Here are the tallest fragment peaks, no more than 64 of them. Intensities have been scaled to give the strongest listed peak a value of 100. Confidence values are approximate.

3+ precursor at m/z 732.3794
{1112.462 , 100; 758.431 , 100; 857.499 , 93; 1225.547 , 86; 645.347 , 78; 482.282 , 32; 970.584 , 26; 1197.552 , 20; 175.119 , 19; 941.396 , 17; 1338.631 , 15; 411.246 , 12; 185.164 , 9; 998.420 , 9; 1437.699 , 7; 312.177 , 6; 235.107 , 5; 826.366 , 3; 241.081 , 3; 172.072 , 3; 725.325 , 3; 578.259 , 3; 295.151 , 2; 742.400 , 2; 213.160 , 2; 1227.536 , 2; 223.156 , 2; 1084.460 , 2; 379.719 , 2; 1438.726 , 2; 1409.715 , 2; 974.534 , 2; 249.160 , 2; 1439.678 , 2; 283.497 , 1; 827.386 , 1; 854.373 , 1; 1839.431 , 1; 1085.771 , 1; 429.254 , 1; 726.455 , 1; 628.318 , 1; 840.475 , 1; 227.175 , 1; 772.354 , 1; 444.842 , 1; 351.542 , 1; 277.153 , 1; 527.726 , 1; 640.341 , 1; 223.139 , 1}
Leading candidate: [Acetyl]-SEYRFTDGNLLVLYAVHR
Confidence: confident, 99%
Precursor mass error: -0.3 ppm; Share of listed intensity explained: 96%; Cleavages seen: 14 of 17; Organism: Nitrososphaera viennensis; Measured neutral mass: 2194.116 Da; Stretches of unproven order: S1-R4
Peak labels: 1112.462 is b9, 758.431 is y6, 857.499 is y7, 1225.547 is b10, 645.347 is y5, 482.282 is y4, 970.584 is y8, 1197.552 is a10, 175.119 is y1, 941.396 is b7, 1338.631 is b11, 411.246 is y3, 185.164 is int LV-CO, 998.420 is b8, 1437.699 is b12, 312.177 is y2, 235.107 is int YA, 826.366 is b6, 241.081 is b2-H2O, 172.072 is int GN, 725.325 is b5, 578.259 is b4, 295.151 is y2-NH3, 213.160 is int LV, 379.719 is y6²⁺, 249.160 is int LY-CO, 429.254 is y7²⁺, 628.318 is y5-NH3, 840.475 is y7-NH3, 227.175 is int LL, 277.153 is int LY

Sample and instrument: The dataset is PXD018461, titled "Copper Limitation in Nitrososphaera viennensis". The sample analysed here came from Nitrososphaera viennensis EN76. The sample: strain: EN76; material: cells; treatment: copper limitation (TETA chelator); time: 13 days; extract: TRIzol protein extract. The proteins had been digested by trypsin. Measured on Q Exactive Plus. Fragment peaks have been charge-reduced to 1+ wherever their charge could be determined.